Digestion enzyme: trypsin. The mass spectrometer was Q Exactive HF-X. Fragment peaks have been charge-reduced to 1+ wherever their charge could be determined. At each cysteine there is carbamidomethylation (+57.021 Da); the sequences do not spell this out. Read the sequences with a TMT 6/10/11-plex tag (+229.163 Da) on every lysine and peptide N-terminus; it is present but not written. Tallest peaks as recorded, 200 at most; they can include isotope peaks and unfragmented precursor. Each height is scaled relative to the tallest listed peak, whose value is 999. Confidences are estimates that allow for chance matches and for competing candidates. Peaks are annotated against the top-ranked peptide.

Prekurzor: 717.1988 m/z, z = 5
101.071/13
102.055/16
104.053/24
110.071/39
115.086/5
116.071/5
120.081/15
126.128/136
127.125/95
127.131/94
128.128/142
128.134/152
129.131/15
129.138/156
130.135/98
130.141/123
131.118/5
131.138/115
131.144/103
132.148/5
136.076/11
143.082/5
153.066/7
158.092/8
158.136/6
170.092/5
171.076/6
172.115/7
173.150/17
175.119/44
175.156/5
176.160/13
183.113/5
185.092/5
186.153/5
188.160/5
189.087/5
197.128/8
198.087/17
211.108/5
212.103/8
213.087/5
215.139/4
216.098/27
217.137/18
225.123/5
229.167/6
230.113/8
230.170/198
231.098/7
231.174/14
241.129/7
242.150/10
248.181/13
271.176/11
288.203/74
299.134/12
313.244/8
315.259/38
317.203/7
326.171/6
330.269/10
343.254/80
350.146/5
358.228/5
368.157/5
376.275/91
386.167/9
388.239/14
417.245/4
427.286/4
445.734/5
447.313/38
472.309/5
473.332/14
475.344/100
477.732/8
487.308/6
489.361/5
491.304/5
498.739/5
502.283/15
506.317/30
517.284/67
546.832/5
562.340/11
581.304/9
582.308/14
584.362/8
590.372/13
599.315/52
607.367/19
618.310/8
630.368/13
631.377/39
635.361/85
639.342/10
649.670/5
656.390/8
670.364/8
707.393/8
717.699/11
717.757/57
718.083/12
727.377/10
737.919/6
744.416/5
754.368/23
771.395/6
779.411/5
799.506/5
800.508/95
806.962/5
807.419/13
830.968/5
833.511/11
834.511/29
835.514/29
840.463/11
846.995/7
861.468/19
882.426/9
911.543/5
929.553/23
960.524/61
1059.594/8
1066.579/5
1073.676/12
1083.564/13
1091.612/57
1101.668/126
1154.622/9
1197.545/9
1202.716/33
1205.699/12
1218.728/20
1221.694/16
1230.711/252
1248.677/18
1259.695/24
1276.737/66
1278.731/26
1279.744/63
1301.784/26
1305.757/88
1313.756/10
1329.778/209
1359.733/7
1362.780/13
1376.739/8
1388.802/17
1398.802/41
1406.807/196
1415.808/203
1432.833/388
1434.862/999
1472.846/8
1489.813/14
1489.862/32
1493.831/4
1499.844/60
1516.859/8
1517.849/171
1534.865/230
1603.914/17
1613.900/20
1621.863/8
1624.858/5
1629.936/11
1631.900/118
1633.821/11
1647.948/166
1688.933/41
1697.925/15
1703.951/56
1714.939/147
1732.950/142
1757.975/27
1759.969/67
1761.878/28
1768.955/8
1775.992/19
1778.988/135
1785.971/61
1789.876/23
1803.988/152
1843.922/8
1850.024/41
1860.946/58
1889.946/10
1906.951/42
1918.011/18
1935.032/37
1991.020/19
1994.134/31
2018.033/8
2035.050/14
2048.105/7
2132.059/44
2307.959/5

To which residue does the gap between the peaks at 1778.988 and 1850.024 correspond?
The observed gap, 71.036, agrees with the residue mass of alanine (A), 71.037.

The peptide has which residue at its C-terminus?
Arginine (R)

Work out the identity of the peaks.
1230.711: b7 | 1534.865: y11 | 1329.778: b8 | 230.170: intact tag | 1406.807: y10 | 1517.849: b10 | 1647.948: y12 | 129.138: tag reporter | 1803.988: b13 | 128.134: tag reporter | 1714.939: b12-H2O | 1732.950: b12 | 128.128: tag reporter | 126.128: tag reporter | 1778.988: y13 | 1101.668: b6 | 130.141: tag reporter | 1631.900: b11 | 131.138: tag reporter | 131.144: tag reporter | 130.135: tag reporter | 127.125: tag reporter | 127.131: tag reporter | 1305.757: y9 | 288.203: y2 | 517.284: b3 | 1785.971: b13-H2O | 1499.844: b10-H2O | 175.119: y1 | 1398.802: b9-H2O | 1850.024: y14 | 631.377: y5 | 1935.032: b14 | 1202.716: a7 | 1489.862: a10 | 216.098: int. TN | 1301.784: a8 | 104.053: immonium M | 1613.900: b11-H2O | 1218.728: y8 | 861.468: y7 | 1775.992: a13 | 1918.011: b14-NH3 | 1388.802: y10-H2O | 198.087: int. TN-H2O | 1603.914: a11 | 102.055: immonium E | 129.131: tag reporter | 388.239: b2 | 231.174: intact tag+i | 630.368: b4 | 101.071: immonium Q | 1073.676: a6 | 1629.936: y12-H2O | 271.176: y2-NH3 | 727.377: b5-NH3 | 242.150: int. IQ | 197.128: int. IT-H2O | 1516.859: y11-H2O | 230.113: int. QT | 158.092: y1-NH3 | 212.103: int. QT-H2O | 656.390: b8-H2O^2 | 231.098: int. TE | 2048.105: b15 | 317.203: b1 | 171.076: int. ST-H2O | 487.308: int. KE | 213.087: int. TE-H2O | 744.416: b5 | 472.309: int. NK | 189.087: int. ST | 132.148: tag reporter+i | 417.245: y3 | 215.139: int. IT

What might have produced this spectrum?
#1 SAELNKEVSTNTAMIQTSKTEITELR (0.99)

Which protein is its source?
Keratin, type I cytoskeletal 13 (KRT13, P13646), residues 300 to 325.

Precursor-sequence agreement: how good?
Compared with the calculated m/z (717.1991), the error amounts to -0.4 ppm.